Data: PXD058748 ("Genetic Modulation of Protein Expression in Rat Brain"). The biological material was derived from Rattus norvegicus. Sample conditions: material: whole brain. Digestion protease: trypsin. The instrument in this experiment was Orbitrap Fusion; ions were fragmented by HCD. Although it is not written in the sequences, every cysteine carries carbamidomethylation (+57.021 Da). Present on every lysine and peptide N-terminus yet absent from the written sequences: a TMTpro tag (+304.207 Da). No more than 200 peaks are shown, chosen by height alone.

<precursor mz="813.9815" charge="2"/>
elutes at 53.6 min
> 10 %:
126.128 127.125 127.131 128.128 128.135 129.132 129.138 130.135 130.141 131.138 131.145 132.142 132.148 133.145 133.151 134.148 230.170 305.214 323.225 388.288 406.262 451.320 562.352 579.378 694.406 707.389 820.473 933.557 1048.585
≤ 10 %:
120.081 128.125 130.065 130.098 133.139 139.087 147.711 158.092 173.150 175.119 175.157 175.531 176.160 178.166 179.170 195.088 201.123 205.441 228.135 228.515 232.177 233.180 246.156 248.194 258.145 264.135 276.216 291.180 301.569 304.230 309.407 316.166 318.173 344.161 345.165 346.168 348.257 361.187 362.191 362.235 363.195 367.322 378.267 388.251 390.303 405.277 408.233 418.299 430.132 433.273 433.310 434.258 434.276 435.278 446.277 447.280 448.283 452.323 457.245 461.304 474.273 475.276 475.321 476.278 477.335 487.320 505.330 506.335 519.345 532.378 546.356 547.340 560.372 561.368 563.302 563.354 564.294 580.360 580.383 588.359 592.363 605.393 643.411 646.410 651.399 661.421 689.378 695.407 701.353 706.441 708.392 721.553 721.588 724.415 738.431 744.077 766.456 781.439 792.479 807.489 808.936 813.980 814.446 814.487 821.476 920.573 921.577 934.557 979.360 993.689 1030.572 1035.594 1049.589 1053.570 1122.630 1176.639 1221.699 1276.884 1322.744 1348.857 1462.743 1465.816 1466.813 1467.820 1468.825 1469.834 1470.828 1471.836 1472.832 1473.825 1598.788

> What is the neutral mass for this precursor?
Neutral mass: 1625.948 Da; formula: (m/z − 1.00728) × 2.

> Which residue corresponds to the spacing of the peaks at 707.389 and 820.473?
Gap of 113.084 observed, consistent with residue mass 113.084 for leucine or isoleucine (L/I).

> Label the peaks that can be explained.
tag reporter at 126.128, tag reporter at 127.125, tag reporter at 127.131, tag reporter at 128.125, tag reporter at 128.128, tag reporter at 128.135, tag reporter at 129.132, tag reporter at 129.138, tag reporter at 130.135, tag reporter at 130.141, tag reporter at 131.138, tag reporter at 131.145, tag reporter at 132.142, tag reporter at 132.148, tag reporter at 133.139, tag reporter at 133.145, tag reporter at 133.151, tag reporter at 134.148, tag ion at 305.214, a1 at 378.267, b1 at 406.262, y1-18 at 433.310, y1 at 451.320, y1+i at 452.323, a2 at 477.335, b2-18 at 487.320, b2 at 505.330, b2+i at 506.335, y2-18 at 561.368, y2-17 at 562.352, y2-17+i at 563.354, y2 at 579.378, y2+i at 580.383, b3 at 592.363, b4-18 at 689.378, y3 at 694.406, y3+i at 695.407, b4 at 707.389, b4+i at 708.392, a5 at 792.479, y4 at 807.489, precursor^2 at 813.980, precursor^2+i at 814.487, b5 at 820.473, b5+i at 821.476, y5 at 920.573, y5+i at 921.577, b6 at 933.557, b6+i at 934.557, b7-18 at 1030.572, y6 at 1035.594, b7 at 1048.585, b7+i at 1049.589, y7 at 1122.630, b8 at 1176.639, y8 at 1221.699

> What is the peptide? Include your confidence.
TVSDLIDQK (confidence 0.99)

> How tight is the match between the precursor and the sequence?
Error in ppm: -0.1 (calculated m/z 813.9815).

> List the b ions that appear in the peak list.
b1, b2, b3, b4, b5, b6, b7 and b8.